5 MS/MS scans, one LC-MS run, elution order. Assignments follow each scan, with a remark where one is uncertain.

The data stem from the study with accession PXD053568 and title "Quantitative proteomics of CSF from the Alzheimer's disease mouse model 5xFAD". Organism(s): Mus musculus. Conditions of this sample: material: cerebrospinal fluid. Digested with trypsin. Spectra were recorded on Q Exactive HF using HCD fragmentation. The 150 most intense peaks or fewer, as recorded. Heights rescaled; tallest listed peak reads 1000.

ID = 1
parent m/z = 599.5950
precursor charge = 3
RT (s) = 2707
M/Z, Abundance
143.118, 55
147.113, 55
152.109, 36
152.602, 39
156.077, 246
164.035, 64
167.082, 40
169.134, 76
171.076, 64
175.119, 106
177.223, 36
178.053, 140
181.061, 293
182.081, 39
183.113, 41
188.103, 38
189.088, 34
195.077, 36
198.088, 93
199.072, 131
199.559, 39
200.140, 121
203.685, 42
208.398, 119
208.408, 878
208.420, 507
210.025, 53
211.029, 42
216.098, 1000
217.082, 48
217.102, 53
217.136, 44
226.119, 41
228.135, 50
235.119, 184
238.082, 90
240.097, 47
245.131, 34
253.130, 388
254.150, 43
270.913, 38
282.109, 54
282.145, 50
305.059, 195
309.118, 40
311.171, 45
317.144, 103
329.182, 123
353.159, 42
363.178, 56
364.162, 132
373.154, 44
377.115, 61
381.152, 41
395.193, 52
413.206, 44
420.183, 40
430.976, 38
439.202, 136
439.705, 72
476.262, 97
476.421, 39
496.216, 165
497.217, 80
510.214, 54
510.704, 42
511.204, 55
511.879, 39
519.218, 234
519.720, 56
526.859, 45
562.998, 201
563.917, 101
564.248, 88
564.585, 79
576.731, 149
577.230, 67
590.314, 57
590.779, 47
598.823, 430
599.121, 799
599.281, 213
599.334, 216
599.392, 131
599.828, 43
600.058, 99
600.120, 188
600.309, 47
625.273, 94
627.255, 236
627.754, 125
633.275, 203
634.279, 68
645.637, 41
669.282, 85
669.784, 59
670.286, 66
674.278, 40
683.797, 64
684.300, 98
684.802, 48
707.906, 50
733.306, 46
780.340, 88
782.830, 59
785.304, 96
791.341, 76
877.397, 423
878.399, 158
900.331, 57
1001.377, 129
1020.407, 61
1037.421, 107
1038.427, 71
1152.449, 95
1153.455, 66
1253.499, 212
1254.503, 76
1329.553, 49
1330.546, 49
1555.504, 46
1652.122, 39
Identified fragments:
216.098 → b2
877.397 → y7
253.130 → y2
156.077 → y1
627.255 → y10 2+
519.218 → y8 2+
1253.499 → y10
633.275 → y5
235.119 → y2-H2O
496.216 → y4
878.399 → y7 M+1
576.731 → y9 2+
439.202 → y7 2+
364.162 → y3-NH3
199.072 → b2-NH3
627.754 → y10 2+ M+1
329.182 → internal TNL
200.140 → internal NL-CO
1037.421 → y8
317.144 → b3
684.300 → y11 2+ M+1
1152.449 → y9
625.273 → internal PFHDQ
198.088 → b2-H2O
780.340 → y6
497.217 → internal PFHD
791.341 → y13 2+
1254.503 → y10 M+1
439.705 → y7 2+ M+1
1038.427 → y8 M+1
634.279 → y5 M+1
577.230 → y9 2+ M+1
1153.455 → y9 M+1
683.797 → y11 2+
377.115 → internal TDC(cam)
1020.407 → y8-NH3
782.830 → y13-NH3 2+
363.178 → y3-H2O
519.720 → y8 2+ M+1
510.214 → y8-H2O 2+
217.102 → b2 M+1
228.135 → internal NL
684.802 → y11 2+ M+2
217.082 → internal TD
240.097 → y4-NH3 2+
311.171 → internal TNL-H2O
217.136 → internal PF-CO
510.704 → y8-NH3 2+
226.119 → internal QP
381.152 → internal HDQ
188.103 → a2
245.131 → internal PF
189.088 → internal TD-CO
Putative peptide: SQTNLTDC(cam)PFHDQPH (confidence 99%)
Monoisotopic mass: 1795.7584 Da
Explained intensity: 47%
Measured neutral mass: 1795.763 Da

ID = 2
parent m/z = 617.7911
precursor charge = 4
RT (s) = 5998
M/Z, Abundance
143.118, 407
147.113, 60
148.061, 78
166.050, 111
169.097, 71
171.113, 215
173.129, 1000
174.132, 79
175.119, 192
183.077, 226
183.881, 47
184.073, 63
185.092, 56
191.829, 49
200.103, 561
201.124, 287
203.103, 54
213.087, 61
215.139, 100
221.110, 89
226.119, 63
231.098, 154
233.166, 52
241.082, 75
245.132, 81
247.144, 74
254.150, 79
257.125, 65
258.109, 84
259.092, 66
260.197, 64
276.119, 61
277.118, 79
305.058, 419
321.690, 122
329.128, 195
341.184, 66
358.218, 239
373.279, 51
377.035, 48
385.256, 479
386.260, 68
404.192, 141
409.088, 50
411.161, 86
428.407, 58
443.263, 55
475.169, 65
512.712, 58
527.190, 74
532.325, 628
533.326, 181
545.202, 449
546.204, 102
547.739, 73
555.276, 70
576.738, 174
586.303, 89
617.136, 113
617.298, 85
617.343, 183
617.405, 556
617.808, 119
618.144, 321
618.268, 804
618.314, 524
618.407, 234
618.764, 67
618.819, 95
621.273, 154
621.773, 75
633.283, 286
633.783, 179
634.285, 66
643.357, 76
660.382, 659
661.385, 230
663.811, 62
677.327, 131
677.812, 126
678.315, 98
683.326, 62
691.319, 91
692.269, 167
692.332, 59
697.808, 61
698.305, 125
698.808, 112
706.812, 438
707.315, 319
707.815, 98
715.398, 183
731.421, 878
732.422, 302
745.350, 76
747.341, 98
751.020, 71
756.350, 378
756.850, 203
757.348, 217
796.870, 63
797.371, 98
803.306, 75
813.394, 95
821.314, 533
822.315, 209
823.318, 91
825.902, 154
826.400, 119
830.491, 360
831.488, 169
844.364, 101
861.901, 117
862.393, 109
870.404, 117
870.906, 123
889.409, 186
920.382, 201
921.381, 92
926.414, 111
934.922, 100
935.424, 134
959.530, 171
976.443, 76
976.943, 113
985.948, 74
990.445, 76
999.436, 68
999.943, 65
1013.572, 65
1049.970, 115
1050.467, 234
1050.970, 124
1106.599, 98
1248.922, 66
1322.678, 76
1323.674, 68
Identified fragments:
200.103 → b2
706.812 → y11 2+
756.350 → y12 2+
707.315 → y11 2+ M+1
633.283 → y10 2+
1050.467 → y17 2+ M+1
183.077 → b2-NH3
757.348 → y12 2+ M+2
756.850 → y12 2+ M+1
633.783 → y10 2+ M+1
576.738 → y9 2+
935.424 → y15 2+ M+1
677.327 → y5
698.305 → y11-NH3 2+
1050.970 → y17 2+ M+2
870.906 → y14 2+ M+1
870.404 → y14 2+
861.901 → y14-NH3 2+
1049.970 → y17 2+
698.808 → y11-NH3 2+ M+1
926.414 → y15-NH3 2+
844.364 → b8
934.922 → y15 2+
747.341 → y12-H2O 2+
707.815 → y11 2+ M+2
258.109 → y2-H2O
148.061 → y1
990.445 → y16-H2O 2+
999.436 → y16 2+
634.285 → y10 2+ M+2
259.092 → y2-NH3
999.943 → y16 2+ M+1
257.125 → b3
475.169 → internal TEED
697.808 → y11-H2O 2+
276.119 → y2
Putative peptide: AQGLTEEDIVFLPQPDKC(cam)IQE plus a calcium ion in place of two protons (+37.947 Da), site not determined (confidence 90%)
Measured neutral mass: 2467.135 Da

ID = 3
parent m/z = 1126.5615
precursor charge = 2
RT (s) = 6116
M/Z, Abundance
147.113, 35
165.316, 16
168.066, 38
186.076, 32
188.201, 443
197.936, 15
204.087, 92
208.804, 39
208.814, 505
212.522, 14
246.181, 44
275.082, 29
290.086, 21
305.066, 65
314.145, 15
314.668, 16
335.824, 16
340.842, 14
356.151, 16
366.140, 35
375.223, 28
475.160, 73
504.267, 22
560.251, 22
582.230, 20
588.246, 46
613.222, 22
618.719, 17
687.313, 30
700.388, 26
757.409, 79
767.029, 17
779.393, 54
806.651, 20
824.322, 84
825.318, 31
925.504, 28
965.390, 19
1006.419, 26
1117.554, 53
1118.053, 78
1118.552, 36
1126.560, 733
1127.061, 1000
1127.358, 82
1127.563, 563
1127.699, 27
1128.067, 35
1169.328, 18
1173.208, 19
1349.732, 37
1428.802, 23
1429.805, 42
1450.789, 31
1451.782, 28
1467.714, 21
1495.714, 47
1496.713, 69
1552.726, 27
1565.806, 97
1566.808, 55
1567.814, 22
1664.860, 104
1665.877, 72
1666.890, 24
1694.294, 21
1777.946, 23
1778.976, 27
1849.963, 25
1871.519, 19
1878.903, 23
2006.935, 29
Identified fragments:
1127.061 → precursor 2+ M+1
1126.560 → precursor 2+
1127.563 → precursor 2+ M+2
1664.860 → y16
1565.806 → y15
824.322 → b8
757.409 → y7
1118.053 → precursor-H2O 2+ M+1
475.160 → b5
1665.877 → y16 M+1
1496.713 → b15 M+1
1566.808 → y15 M+1
1117.554 → precursor-H2O 2+
1495.714 → b15
588.246 → b6
246.181 → y2
1118.552 → precursor-H2O 2+ M+2
147.113 → y1
1128.067 → precursor 2+ M+3
825.318 → b8 M+1
687.313 → b7
275.082 → b3
2006.935 → b20
375.223 → y3
1552.726 → b16
700.388 → y6
1666.890 → y16 M+2
1428.802 → y14
1777.946 → y17
1567.814 → y15 M+2
504.267 → y4
560.251 → a6
1467.714 → a15
Putative peptide: GGC(cam)EAIVDTGTSLLVGPVEEVK, carrying a sodium ion in place of a proton (+21.982 Da) at an undetermined site (confidence 90%)
Measured neutral mass: 2251.108 Da

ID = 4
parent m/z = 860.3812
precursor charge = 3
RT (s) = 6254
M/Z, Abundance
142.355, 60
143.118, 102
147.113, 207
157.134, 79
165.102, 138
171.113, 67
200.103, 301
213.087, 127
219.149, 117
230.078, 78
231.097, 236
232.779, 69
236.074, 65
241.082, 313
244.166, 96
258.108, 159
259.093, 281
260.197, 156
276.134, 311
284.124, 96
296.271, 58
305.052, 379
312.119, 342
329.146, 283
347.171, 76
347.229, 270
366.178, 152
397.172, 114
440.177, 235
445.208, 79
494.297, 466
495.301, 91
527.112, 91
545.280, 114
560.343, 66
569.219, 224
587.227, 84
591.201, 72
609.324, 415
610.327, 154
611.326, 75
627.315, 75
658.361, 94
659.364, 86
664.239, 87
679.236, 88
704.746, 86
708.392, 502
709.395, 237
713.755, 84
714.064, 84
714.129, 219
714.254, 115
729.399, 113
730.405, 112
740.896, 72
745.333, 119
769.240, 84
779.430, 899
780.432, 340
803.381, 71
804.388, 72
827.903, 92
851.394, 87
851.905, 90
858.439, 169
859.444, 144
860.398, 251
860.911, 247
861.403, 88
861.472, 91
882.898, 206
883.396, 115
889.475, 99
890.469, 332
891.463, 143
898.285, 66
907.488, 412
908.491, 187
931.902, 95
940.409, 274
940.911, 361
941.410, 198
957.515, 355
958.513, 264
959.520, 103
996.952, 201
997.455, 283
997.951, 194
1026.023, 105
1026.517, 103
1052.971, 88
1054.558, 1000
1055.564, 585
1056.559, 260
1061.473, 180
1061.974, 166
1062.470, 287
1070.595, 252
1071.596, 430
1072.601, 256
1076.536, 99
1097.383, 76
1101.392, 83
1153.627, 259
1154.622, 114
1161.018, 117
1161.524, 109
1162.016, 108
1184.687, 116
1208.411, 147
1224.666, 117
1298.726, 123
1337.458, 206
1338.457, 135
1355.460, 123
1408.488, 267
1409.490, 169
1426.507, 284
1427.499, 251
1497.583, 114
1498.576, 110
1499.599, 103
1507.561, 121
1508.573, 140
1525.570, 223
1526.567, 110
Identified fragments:
1054.558 → y9
779.430 → y7
1055.564 → y9 M+1
708.392 → y6
494.297 → y4
609.324 → y5
907.488 → y8
940.911 → y16 2+ M+1
312.119 → b3-H2O
780.432 → y7 M+1
890.469 → y8-NH3
241.082 → b2-H2O
276.134 → internal FQ
200.103 → internal AQ
1062.470 → y18 2+ M+2
1426.507 → b12
329.146 → internal EAQ
997.455 → y17 2+ M+1
259.093 → b2
940.409 → y16 2+
347.229 → y3
1408.488 → b12-H2O
1056.559 → y9 M+2
1153.627 → y10
1427.499 → b12 M+1
709.395 → y6 M+1
231.097 → a2
440.177 → b4-H2O
569.219 → b5-H2O
1525.570 → b13
147.113 → y1
882.898 → y15 2+
1337.458 → b11-H2O
996.952 → y17 2+
941.410 → y16 2+ M+2
997.951 → y17 2+ M+2
908.491 → y8 M+1
1061.473 → y18 2+
1409.490 → b12-H2O M+1
1061.974 → y18 2+ M+1
258.108 → internal QE
260.197 → y2
610.327 → y5 M+1
1208.411 → b10-H2O
1508.573 → b13-H2O M+1
1338.457 → b11-H2O M+1
1355.460 → b11
1507.561 → b13-H2O
1161.018 → y20 2+
1224.666 → y11
883.396 → y15 2+ M+1
1154.622 → y10 M+1
1497.583 → a13
1498.576 → a13 M+1
1526.567 → b13 M+1
1161.524 → y20 2+ M+1
1162.016 → y20 2+ M+2
143.118 → internal AV-CO
889.475 → y8-H2O
931.902 → y16-NH3 2+
495.301 → y4 M+1
587.227 → b5
347.171 → internal FQA
611.326 → y5 M+2
171.113 → internal AV
Putative peptide: EEAQEIDC(cam)NDEAVFQAVDFSLK, carrying a sodium ion in place of a proton (+21.982 Da) at an undetermined site (confidence 90%)
Measured neutral mass: 2578.122 Da

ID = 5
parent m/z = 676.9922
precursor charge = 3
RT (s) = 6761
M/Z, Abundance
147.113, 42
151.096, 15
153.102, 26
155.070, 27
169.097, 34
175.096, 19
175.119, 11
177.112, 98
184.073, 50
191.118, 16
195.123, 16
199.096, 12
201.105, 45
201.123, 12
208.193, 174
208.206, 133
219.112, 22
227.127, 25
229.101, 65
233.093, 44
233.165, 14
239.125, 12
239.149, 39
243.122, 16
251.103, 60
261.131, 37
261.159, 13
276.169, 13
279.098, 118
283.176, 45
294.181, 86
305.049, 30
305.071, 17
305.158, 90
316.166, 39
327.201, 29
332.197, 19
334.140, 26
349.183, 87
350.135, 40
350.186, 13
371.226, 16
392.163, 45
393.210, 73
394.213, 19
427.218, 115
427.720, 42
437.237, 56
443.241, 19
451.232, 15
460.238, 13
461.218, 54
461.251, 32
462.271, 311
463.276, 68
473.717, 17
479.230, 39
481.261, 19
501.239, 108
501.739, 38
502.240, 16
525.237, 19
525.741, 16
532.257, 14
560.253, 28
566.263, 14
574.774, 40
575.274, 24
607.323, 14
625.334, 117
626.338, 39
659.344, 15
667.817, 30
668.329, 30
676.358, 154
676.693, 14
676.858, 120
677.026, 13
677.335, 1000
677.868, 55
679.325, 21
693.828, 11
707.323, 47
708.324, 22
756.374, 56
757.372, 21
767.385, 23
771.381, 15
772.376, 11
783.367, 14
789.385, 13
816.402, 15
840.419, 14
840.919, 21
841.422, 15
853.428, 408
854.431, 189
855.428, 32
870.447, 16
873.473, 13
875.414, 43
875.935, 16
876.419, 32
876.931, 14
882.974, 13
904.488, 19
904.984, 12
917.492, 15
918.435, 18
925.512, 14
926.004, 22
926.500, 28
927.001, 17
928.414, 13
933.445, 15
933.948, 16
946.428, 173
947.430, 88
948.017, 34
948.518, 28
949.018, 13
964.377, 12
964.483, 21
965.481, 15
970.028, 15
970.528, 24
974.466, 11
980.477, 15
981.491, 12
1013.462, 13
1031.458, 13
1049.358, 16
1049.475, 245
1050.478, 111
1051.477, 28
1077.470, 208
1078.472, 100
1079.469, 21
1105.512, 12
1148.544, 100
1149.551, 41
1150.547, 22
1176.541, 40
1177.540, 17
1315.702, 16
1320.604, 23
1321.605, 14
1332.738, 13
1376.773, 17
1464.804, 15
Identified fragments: none made
Putative peptide: unidentified
Measured neutral mass: 2027.955 Da